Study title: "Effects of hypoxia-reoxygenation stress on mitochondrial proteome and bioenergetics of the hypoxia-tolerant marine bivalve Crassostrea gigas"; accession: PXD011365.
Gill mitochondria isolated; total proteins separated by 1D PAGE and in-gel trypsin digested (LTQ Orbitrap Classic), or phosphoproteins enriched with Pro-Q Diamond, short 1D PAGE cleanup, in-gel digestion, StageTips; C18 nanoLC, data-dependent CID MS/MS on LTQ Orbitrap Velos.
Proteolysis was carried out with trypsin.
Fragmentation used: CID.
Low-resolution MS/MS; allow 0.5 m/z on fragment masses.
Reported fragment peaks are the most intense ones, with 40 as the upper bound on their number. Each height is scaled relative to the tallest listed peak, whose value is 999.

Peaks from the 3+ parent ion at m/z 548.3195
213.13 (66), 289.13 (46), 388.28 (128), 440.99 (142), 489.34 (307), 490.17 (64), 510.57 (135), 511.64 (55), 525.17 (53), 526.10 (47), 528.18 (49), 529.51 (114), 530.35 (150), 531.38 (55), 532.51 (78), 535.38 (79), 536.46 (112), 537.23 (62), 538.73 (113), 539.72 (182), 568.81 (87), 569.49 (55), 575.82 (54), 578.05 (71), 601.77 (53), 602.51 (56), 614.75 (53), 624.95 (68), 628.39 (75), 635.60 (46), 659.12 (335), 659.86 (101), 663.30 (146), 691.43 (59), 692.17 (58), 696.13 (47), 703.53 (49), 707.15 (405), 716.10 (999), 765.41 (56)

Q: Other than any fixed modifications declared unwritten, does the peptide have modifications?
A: No modifications to list.

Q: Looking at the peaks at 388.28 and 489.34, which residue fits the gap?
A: The peaks are 101.06 apart, matching threonine (T) with residue mass 101.05.

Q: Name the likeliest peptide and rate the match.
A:
1. IVDLEKLETITVNR	99%

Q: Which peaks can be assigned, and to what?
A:
y12^2: 716.10
y12-H2O^2: 707.15
y4: 489.34
y3: 388.28
b10-H2O^2: 568.81
b11^2: 628.39
b10^2: 578.05
b2: 213.13
y4 isotope: 490.17
y13^2: 765.41
y10^2: 601.77
y6: 703.53
y2: 289.13

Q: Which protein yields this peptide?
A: Cilia-and flagella-associated protein 44 (A0A8W8KXQ6), residues 246 to 259.

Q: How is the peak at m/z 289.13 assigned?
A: You are looking at y2 at m/z 289.13, which corresponds to the last 2 residues (NR), charge 1+.

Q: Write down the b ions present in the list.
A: b2, b10 and b11.